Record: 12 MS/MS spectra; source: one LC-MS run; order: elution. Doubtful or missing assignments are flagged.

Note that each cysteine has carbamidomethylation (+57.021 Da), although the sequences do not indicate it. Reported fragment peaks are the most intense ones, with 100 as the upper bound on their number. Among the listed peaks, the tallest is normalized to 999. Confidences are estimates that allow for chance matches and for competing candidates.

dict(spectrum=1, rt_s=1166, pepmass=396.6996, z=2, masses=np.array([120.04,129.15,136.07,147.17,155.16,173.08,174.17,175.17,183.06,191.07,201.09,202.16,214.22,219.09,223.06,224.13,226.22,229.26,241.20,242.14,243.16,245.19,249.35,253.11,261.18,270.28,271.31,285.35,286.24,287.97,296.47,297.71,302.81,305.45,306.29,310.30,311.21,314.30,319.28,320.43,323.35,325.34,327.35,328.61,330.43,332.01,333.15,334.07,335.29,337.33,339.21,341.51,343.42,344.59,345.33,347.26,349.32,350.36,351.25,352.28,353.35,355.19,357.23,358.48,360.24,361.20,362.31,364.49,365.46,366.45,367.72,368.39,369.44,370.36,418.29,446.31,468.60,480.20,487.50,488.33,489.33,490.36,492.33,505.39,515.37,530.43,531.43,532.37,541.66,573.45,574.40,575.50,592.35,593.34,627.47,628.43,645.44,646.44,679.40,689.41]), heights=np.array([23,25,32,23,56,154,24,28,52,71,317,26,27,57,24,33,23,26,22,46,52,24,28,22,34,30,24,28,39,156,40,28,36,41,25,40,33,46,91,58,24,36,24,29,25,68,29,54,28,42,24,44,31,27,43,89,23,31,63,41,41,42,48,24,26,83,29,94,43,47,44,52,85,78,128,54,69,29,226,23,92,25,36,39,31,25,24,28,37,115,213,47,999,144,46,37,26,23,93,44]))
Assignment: AESLMNK, 35%
Peak labels: 592.35 [y5], 201.09 [b2], 574.40 [y5-H2O], 287.97 [b3], 173.08 [a2], 593.34 [y5 M+1], 361.20 [y6++], 183.06 [b2-H2O], 575.50 [y5-H2O M+1], 261.18 [y2], 147.17 [y1]

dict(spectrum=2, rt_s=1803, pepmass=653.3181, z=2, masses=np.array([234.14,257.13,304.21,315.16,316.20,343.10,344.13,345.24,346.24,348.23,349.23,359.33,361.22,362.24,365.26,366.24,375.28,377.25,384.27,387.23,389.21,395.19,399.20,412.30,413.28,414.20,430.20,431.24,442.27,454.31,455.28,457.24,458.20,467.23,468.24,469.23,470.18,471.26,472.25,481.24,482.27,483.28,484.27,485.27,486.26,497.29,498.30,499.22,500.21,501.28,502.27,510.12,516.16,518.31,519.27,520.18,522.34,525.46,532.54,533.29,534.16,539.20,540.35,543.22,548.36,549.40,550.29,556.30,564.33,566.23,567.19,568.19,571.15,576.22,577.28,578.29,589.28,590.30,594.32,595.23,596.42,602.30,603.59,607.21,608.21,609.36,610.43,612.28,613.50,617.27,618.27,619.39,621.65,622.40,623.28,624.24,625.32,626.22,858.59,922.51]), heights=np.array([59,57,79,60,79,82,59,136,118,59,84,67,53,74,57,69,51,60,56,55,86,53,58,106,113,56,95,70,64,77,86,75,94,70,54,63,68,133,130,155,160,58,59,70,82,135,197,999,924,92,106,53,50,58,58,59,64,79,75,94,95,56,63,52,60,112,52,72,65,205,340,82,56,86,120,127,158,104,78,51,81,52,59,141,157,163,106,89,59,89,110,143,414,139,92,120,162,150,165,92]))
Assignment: no peptide assigned

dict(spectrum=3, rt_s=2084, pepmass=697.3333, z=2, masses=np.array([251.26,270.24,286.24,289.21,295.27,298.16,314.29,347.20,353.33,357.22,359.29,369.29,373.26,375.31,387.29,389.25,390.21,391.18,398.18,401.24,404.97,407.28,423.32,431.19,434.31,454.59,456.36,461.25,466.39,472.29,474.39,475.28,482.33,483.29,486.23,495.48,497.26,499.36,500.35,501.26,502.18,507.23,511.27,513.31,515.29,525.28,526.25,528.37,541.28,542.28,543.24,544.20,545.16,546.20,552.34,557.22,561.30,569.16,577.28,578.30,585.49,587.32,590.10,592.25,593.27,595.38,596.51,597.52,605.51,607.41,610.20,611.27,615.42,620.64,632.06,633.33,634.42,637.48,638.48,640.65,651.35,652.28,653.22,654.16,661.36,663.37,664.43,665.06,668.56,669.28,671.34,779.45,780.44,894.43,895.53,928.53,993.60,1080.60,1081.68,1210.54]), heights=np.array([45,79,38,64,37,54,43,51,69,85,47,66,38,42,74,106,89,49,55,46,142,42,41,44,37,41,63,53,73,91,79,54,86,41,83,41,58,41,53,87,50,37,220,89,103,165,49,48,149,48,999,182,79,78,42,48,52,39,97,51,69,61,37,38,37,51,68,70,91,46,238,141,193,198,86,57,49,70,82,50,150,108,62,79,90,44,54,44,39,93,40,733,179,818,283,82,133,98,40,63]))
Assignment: IAESVDPSEYQR, 95%
Theoretical neutral mass: 1392.6521 Da
Precursor error: -0.1 ppm
Cleavages seen: 7 of 11
Peak labels: 894.43 [y7], 779.45 [y6], 895.53 [y7 M+1], 615.42 [b6], 780.44 [y6 M+1], 993.60 [y8], 1080.60 [y9], 577.28 [y4-H2O], 472.29 [a5], 605.51 [y10++], 482.33 [b5-H2O], 632.06 [y11-H2O++], 928.53 [b9], 466.39 [y3], 664.43 [y5-H2O], 500.35 [b5], 595.38 [y4], 401.24 [b4], 314.29 [b3], 1081.68 [y9 M+1], 373.26 [a4]

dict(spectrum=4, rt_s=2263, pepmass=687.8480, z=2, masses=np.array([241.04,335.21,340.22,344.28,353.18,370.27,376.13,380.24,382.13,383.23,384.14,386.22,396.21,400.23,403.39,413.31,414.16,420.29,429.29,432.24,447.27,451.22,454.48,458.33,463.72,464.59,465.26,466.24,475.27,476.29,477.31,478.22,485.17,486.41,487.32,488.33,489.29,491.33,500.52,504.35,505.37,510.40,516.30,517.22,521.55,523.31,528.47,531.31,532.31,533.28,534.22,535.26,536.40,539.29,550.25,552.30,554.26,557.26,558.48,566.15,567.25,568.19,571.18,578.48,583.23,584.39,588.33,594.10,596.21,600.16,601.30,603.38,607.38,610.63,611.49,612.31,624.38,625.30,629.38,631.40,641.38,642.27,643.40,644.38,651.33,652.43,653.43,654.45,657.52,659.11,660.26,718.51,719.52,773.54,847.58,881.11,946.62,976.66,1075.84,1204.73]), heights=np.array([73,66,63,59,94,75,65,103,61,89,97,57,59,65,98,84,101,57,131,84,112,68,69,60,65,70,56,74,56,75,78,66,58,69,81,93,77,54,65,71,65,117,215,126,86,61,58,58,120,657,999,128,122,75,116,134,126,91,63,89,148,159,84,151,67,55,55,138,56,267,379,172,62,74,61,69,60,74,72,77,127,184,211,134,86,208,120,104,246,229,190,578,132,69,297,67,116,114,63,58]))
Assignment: AVEEVEPAFGQAK, 95%
Theoretical neutral mass: 1373.6827 Da
Precursor error: -0.9 ppm
Cleavages seen: 7 of 12
Peak labels: 533.28 [y5-NH3], 718.51 [y7], 847.58 [y8], 657.52 [b6], 652.43 [y12++], 719.52 [y7 M+1], 429.29 [b4], 532.31 [y5-H2O], 510.40 [b5-H2O], 550.25 [y5], 946.62 [y9], 403.39 [y4], 500.52 [a5], 1204.73 [y11], 528.47 [b5], 386.22 [y4-NH3]

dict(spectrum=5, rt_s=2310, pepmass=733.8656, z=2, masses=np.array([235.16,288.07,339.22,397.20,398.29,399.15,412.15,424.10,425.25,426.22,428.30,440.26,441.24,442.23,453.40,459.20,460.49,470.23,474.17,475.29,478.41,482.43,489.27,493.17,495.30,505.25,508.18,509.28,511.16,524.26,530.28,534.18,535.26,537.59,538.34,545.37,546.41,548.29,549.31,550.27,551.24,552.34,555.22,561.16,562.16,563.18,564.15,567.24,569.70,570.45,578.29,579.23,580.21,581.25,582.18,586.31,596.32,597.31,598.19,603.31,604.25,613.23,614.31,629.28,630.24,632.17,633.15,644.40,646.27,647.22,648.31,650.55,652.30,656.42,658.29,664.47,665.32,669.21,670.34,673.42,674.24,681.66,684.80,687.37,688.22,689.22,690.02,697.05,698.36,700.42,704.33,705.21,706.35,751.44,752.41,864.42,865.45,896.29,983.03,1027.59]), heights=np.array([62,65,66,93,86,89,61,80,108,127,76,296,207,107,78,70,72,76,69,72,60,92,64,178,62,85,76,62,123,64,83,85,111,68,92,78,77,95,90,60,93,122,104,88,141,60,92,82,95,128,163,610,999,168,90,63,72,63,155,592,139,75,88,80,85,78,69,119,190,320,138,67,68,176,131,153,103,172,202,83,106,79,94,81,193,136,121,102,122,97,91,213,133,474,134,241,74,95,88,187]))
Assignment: [Gln->pyro-Glu]-QTVQYISPHDAPK, 65%
Peak labels: 603.31 [b5], 751.44 [y7], 440.26 [b4], 864.42 [y8], 1027.59 [y9], 664.47 [y6], 604.25 [b5 M+1], 752.41 [y7 M+1], 698.36 [b6-H2O], 567.24 [y5], 865.45 [y8 M+1], 586.31 [b5-NH3]

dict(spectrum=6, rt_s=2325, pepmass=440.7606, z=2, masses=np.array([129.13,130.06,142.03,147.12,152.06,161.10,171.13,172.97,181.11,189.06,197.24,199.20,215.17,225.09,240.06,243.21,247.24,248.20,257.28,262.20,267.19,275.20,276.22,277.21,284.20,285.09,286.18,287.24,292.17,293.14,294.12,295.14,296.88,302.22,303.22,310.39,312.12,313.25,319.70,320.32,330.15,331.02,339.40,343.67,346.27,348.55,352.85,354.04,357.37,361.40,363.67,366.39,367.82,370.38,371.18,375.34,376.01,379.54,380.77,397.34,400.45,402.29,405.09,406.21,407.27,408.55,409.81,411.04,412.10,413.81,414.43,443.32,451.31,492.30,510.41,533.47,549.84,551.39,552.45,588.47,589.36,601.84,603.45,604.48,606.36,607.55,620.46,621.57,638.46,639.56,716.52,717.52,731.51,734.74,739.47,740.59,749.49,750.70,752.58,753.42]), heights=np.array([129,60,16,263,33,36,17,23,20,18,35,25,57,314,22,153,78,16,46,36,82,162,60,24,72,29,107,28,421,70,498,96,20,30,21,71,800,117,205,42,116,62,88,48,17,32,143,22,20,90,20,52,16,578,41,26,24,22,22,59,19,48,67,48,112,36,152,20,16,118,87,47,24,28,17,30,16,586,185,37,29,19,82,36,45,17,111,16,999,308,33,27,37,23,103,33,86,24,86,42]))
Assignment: KYDLTLK, 55%
Peak labels: 292.17 [b2], 147.12 [y1], 275.20 [b2-NH3], 243.21 [y2-NH3], 129.13 [y1-H2O], 407.27 [b3], 361.40 [y3], 752.58 [y6], 603.45 [b5-H2O], 753.42 [y6 M+1], 716.52 [b6-H2O]

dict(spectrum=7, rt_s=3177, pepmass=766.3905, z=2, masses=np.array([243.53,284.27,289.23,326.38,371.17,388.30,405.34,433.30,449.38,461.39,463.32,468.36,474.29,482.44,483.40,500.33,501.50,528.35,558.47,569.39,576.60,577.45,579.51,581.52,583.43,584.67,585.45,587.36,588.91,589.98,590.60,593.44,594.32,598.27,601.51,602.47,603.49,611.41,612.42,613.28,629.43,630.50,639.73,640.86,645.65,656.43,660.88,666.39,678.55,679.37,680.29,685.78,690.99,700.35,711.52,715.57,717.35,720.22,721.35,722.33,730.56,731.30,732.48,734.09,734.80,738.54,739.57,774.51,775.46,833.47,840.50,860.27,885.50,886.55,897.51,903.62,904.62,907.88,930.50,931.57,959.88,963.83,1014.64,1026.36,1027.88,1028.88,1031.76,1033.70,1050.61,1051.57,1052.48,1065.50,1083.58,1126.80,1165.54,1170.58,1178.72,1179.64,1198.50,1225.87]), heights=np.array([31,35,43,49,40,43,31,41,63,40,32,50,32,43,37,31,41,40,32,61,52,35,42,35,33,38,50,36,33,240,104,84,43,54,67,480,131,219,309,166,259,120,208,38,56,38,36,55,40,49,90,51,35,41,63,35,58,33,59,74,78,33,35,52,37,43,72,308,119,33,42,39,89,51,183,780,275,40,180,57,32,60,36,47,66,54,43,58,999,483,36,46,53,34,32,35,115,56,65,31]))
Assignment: unknown

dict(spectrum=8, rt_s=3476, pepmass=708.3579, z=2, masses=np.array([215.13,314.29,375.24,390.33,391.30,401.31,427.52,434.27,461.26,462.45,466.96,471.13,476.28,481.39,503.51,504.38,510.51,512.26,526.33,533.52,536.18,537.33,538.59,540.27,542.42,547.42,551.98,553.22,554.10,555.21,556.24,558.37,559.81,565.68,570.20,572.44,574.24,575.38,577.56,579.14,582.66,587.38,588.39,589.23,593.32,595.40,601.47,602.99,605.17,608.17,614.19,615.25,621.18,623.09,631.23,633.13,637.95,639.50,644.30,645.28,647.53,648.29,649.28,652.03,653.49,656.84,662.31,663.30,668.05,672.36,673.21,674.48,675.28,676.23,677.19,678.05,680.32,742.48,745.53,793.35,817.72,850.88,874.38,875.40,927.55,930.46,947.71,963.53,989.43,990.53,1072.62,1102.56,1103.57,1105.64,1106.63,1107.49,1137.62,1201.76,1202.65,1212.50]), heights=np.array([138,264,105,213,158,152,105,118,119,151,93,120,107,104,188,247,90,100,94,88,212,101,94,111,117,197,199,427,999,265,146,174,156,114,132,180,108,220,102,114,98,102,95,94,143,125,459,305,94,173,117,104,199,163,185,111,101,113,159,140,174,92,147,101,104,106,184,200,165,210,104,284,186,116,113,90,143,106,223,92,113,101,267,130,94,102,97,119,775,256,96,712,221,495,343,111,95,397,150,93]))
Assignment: unidentified

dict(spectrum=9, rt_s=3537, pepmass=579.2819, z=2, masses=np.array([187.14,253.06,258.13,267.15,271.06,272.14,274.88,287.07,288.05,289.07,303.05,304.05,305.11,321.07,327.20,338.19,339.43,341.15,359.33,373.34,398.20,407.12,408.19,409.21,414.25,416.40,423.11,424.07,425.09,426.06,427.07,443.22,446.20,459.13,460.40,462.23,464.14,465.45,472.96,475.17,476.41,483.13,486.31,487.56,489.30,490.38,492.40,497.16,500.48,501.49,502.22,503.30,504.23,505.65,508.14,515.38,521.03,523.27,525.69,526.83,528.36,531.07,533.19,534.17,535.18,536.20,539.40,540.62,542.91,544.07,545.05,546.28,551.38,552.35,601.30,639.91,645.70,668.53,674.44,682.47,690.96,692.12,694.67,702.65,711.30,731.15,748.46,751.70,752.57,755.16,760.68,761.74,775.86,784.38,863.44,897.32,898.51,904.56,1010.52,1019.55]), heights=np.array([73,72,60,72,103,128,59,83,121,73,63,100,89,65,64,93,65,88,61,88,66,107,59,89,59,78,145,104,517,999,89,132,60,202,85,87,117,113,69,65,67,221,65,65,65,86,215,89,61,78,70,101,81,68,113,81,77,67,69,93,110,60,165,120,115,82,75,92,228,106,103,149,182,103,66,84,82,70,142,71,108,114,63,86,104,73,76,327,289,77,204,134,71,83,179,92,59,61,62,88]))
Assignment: no confident match

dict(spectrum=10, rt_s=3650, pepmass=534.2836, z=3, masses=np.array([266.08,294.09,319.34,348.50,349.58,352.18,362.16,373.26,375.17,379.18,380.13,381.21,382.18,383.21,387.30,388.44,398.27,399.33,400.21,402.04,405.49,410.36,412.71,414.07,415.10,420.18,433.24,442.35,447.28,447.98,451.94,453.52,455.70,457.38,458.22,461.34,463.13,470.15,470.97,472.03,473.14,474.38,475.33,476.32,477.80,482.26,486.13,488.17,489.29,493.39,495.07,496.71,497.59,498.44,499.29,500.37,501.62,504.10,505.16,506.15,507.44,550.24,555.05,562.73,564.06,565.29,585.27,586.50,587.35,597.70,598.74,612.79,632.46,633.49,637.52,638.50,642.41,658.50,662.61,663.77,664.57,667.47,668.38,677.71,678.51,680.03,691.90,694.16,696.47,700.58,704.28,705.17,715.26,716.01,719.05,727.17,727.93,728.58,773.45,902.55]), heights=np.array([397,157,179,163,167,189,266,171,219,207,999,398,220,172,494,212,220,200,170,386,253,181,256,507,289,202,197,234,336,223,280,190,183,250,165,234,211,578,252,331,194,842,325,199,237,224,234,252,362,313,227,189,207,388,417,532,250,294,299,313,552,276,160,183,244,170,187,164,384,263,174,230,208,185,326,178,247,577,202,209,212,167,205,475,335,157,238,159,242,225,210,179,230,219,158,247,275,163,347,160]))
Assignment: no reliable match

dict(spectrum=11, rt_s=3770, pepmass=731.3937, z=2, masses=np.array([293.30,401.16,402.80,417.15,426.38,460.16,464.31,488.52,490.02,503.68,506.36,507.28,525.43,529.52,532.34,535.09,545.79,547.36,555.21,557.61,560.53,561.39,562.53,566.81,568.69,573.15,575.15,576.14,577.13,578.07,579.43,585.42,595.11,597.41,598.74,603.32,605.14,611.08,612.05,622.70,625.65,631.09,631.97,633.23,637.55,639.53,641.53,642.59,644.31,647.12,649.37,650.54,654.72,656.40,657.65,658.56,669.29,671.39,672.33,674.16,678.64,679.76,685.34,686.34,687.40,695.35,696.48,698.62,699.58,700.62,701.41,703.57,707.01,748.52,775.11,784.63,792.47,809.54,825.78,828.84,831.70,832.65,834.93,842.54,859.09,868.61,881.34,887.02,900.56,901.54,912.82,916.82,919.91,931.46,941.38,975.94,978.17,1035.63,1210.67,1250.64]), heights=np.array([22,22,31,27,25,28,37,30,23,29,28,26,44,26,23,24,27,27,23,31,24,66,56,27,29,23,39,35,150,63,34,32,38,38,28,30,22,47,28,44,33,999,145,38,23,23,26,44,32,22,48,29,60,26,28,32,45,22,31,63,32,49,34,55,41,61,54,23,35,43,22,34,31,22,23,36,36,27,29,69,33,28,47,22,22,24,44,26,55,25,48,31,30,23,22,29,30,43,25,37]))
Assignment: not identified

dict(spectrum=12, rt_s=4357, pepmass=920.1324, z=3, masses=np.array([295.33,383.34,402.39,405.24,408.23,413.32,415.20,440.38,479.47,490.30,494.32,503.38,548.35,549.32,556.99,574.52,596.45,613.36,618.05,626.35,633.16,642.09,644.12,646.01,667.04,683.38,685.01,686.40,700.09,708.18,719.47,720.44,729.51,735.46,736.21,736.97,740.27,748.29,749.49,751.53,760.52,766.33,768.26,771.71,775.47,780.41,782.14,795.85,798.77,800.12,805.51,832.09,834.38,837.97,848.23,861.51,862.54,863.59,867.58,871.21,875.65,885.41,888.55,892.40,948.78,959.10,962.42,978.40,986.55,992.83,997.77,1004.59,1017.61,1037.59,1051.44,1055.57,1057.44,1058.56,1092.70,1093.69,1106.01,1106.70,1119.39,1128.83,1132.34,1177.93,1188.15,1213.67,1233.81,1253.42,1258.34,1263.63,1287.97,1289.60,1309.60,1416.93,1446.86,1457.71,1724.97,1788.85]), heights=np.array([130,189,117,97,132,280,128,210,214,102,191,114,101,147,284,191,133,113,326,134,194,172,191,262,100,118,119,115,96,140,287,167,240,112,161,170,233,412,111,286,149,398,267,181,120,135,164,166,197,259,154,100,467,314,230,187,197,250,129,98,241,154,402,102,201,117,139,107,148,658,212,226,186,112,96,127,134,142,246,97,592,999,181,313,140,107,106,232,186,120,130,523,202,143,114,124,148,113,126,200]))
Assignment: unidentified

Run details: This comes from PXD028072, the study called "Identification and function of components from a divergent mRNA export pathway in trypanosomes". Species sampled: Trypanosoma cruzi Dm28c. Conditions of this sample: strain: Dm28c; treatment: pull-down bait TceIF4AIII. Proteins were subjected to digestion with trypsin. Mass spectrometer: LTQ Orbitrap XL ETD. Fragment masses are of low resolution, good to about 0.5 m/z.